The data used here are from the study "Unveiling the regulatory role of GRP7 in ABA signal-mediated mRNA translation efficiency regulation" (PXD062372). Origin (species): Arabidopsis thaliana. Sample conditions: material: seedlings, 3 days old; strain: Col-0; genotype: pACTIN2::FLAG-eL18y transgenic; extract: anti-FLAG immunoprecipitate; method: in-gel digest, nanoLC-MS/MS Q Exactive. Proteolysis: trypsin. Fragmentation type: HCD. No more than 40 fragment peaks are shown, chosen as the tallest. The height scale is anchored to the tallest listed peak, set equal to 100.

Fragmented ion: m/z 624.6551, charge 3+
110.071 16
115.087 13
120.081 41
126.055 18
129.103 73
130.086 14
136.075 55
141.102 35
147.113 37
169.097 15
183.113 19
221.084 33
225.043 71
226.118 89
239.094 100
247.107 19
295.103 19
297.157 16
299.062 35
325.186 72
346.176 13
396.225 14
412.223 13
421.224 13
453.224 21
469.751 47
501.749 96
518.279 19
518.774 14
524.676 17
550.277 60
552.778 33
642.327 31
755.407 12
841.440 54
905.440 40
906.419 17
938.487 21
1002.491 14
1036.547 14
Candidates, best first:
* APQVYTIPPPK(cm)EQM(ox)AK 0.35
Fragment annotation: 129.103 (y1-18), 130.086 (y1-17), 136.075 (imm. Y), 141.102 (a2), 147.113 (y1), 169.097 (b2), 297.157 (b3), 325.186 (internal PQV), 396.225 (b4), 421.224 (y7-64^2+), 453.224 (y7^2+), 469.751 (y8-64^2+), 501.749 (y8^2+), 518.279 (y9-64^2+), 550.277 (y9^2+), 642.327 (b6-18), 755.407 (b7-18), 841.440 (y7-64), 905.440 (y7), 1002.491 (y8)